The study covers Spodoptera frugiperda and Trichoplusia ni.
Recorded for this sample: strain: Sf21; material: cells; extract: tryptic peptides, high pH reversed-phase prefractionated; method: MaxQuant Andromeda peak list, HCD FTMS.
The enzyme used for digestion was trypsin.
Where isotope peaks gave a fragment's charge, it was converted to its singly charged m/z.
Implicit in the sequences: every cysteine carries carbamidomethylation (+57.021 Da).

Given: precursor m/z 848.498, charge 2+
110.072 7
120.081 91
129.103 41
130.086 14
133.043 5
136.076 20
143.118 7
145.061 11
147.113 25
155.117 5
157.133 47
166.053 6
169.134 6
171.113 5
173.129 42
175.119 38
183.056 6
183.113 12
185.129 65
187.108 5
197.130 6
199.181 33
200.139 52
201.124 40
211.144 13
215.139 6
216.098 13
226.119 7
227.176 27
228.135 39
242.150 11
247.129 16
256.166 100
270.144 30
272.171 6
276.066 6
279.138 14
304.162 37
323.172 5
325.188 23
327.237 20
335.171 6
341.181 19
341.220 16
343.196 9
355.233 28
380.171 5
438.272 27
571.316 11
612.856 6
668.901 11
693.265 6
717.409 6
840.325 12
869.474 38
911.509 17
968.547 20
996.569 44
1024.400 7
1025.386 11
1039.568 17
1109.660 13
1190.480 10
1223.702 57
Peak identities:
m/z 157.133: a2
m/z 185.129: b2
m/z 247.129: y2
m/z 256.166: b3
m/z 327.237: a4
m/z 341.181: int DKP
m/z 341.220: int IIN
m/z 355.233: b4
m/z 438.272: b5-H2O
m/z 571.316: b6
m/z 668.901: b13²⁺
m/z 996.569: b10
m/z 1109.660: b11
m/z 1223.702: b12
Peptide call: ALAVTDKPSIINILID (confidence 99%)
Modified residues: none
Formula: C77H134N18O24
Explained intensity: 35%
Bonds covered: 9 of 15
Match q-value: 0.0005
Protein match: 2-hydroxyacyl-CoA lyase (LOC118271809, A0A9R0ELX8)
Residues: 560-575
Protein's organism: Spodoptera frugiperda
Observed mass: 1694.981 Da
Residues the ladder does not order: A1-L2, T5-D6, K7-I10, I15-D16